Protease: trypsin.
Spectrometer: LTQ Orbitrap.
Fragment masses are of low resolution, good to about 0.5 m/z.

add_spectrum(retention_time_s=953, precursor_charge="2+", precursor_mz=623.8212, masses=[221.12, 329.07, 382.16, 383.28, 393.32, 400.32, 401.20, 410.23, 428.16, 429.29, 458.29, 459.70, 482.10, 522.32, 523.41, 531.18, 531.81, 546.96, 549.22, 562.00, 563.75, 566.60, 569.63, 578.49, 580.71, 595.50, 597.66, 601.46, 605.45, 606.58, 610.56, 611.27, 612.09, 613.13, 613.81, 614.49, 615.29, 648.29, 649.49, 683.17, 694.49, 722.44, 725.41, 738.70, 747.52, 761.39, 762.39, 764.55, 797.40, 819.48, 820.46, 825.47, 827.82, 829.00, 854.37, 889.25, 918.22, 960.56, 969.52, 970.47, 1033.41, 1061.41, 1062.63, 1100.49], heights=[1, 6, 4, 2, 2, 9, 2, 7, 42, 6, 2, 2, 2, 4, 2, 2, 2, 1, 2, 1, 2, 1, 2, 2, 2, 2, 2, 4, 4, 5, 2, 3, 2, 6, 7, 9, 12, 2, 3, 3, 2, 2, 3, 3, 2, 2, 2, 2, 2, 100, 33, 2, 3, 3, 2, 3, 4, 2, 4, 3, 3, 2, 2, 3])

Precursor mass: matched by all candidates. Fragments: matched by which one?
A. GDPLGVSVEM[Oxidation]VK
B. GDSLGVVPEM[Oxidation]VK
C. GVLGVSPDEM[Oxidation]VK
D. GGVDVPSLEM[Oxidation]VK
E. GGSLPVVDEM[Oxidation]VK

D.

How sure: 0.99
Peak labels: 819.48 = y7; 428.16 = b5; 820.46 = y7 M+1; 400.32 = a5; 614.49 = precursor-H2O++; 329.07 = b4; 429.29 = b5 M+1; 522.32 = y4; 1033.41 = y9; 725.41 = b8; 1100.49 = b11; 595.50 = y11++; 523.41 = y4 M+1